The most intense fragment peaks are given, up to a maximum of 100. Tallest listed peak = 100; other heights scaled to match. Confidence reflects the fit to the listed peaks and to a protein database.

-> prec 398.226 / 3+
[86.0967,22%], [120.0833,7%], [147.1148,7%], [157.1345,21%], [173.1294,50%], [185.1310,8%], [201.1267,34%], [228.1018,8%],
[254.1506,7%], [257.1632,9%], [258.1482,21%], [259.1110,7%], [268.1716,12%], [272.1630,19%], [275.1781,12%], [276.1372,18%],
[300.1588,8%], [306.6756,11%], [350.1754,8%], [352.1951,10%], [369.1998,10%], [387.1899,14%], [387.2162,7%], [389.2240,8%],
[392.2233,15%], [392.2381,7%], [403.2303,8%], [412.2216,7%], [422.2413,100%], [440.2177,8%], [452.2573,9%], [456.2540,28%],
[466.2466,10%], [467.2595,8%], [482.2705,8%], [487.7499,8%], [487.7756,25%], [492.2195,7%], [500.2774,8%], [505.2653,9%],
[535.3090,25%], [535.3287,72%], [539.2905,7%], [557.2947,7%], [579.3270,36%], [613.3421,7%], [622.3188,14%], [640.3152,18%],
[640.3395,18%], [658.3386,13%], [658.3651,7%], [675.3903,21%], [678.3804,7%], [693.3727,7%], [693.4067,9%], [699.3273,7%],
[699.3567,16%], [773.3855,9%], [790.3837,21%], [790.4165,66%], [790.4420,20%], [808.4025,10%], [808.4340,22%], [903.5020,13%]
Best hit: TVALDGTLFQK - almost certain, 99%
Calculated mass: 1191.6499 Da; Backbone bonds with an ion: 9 of 10; Protein: Structural maintenance of chromosomes protein 1A (SMC1A, Q14683); Precursor neutral mass: 1191.656 Da; Order not fixed by the main ion series: T1-V2
Peak annotations: 422.2413: y3+, 535.3287: y4+, 790.4165: y7-H2O+, 173.1294: a2+, 201.1267: b2+, 487.7756: y9-H2O++, 808.4340: y7+, 86.0967: imm. L/I, 258.1482: y2-NH3+, 157.1345: internal AL-CO, 675.3903: y6-H2O+, 272.1630: b3+, 276.1372: internal FQ, 640.3395: b7-H2O+, 392.2233: prec-H2O+++, 387.1899: internal LDGT, 658.3386: b7+, 903.5020: y8-H2O+, 268.1716: y4++, 275.1781: y2+, 257.1632: y2-H2O+, 452.2573: y8-H2O++, 693.4067: y6+, 482.2705: b5-H2O+, 185.1310: internal AL, 300.1588: internal ALD, 389.2240: internal LFQ, 500.2774: b5+, 254.1506: b3-H2O+, 557.2947: b6+, 539.2905: b6-H2O+, 147.1148: y1+, 120.0833: imm. F

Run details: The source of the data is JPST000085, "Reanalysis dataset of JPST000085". Derived from Homo sapiens. Deep single-shot proteome profiling of a human induced pluripotent stem cell line using a two-meter monolithic silica C18 capillary column without prefractionation. There are no experimental groups; runs appear to be repeated analyses of three samples. Experimental condition: strain: 585A1 induced pluripotent stem cell line; material: cells. The protein sample was treated with trypsin for digestion. These spectra were measured on TripleTOF 5600.